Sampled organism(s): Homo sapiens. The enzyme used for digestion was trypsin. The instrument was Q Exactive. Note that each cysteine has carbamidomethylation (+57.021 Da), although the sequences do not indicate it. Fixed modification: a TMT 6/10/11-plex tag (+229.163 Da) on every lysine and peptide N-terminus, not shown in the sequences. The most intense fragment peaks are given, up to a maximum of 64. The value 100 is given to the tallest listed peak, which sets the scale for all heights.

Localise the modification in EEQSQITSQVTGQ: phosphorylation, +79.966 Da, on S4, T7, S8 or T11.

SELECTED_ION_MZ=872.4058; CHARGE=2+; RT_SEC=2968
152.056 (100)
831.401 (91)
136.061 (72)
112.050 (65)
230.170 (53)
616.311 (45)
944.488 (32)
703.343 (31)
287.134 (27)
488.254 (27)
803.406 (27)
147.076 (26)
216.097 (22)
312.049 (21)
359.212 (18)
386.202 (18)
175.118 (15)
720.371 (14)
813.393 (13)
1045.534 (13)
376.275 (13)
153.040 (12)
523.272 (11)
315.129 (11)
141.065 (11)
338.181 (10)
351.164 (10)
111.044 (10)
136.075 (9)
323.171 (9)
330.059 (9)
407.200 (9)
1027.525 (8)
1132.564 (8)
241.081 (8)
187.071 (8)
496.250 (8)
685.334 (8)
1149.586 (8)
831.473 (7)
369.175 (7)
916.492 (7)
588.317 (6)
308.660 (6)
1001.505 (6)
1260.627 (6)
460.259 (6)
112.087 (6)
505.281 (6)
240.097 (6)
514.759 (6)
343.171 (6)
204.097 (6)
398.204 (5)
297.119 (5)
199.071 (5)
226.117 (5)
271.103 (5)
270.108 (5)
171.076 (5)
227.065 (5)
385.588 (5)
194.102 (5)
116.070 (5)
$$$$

The modification is assigned to T11: EEQSQITSQVT(ph)GQ. The site that agrees with b8 at 1132.564 and b9 at 1260.627 is T11 and not S8. b7 at 1045.534, b8 at 1132.564 and b9 at 1260.627 can be explained by T11 but not by T7. The fragment evidence, b4 at 703.343, b5 at 831.401 and b6 at 944.488, agrees with T11 but not with S4.

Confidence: very strong
Assigned peaks: {"y1": 147.08, "y2-NH3": 187.07, "y2": 204.10, "tag ion": 230.17, "y3-H3PO4": 287.13, "b1": 359.21, "y4-H3PO4": 386.20, "a2": 460.26, "b2": 488.25, "a3": 588.32, "b3": 616.31, "b4-H2O": 685.33, "b4": 703.34, "a5": 803.41, "b5-H2O": 813.39, "b5": 831.40, "a6": 916.49, "b6": 944.49, "b7-H2O": 1027.53, "b7": 1045.53, "b8": 1132.56, "b9": 1260.63}